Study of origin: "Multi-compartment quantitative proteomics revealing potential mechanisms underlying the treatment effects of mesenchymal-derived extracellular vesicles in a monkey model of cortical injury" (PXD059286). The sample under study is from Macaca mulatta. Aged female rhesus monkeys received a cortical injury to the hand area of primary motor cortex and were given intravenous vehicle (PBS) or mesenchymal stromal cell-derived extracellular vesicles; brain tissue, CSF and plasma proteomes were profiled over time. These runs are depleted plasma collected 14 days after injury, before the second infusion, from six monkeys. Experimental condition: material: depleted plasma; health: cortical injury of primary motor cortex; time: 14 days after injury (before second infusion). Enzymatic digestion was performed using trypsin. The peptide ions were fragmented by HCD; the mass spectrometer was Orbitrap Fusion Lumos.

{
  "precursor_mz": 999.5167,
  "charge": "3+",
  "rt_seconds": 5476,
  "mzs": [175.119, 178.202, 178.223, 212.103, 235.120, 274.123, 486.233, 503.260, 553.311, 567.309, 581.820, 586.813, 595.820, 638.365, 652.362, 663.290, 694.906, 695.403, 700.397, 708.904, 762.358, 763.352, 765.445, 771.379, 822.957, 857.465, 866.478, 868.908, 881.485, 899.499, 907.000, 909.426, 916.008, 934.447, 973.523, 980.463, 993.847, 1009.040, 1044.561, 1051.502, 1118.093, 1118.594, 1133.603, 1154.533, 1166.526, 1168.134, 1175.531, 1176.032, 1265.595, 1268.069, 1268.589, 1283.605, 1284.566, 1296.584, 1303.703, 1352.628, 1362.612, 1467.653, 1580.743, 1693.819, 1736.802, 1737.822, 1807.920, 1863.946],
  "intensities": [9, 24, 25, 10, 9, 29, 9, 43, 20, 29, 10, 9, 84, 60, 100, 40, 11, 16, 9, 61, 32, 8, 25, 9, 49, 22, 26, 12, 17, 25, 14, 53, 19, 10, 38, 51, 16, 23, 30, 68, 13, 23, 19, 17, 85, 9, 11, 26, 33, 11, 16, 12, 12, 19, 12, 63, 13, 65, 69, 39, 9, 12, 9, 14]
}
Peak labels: y1 (175.119) | int. PH (235.120) | y5-NH3 (486.233) | y5 (503.260) | b10++ (567.309) | b11-H2O++ (586.813) | b11++ (595.820) | b5-H2O (638.365) | b12++ (652.362) | y6 (663.290) | b13-NH3++ (700.397) | b13++ (708.904) | y7 (762.358) | b14++ (765.445) | b15++ (822.957) | b16-H2O++ (857.465) | b16++ (866.478) | b8-H2O (881.485) | b8 (899.499) | b17-H2O++ (907.000) | y8 (909.426) | b17++ (916.008) | b18++ (973.523) | y9 (980.463) | parent-NH3+++ (993.847) | b19++ (1009.040) | b20++ (1044.561) | y10 (1051.502) | b21++ (1118.093) | b21++ M+1 (1118.594) | b10 (1133.603) | y11 (1166.526) | y12 (1265.595) | b12 (1303.703) | y13 (1352.628) | y14 (1467.653) | y15 (1580.743) | y16 (1693.819) | y18 (1863.946)
Ranked matches: {"RLEKEVGSPHGIILDSVDAAFVC(+57.02)PGSSR": "99%"}
Elemental formula: C129H210N38O42S; Backbone bonds with an ion: 16 of 27; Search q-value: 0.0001; Observed mass: 2995.528 Da
Apparently also in the isolation window: LC(+57.02)MGPSPNLC(+57.02)EPNNKEGYYGYTGAFR, charge 3, m/z 999.11; its peaks: b2 (274.123) | y7 (771.379) | y8 (934.447) | y10 (1154.533) | y15 (1736.802)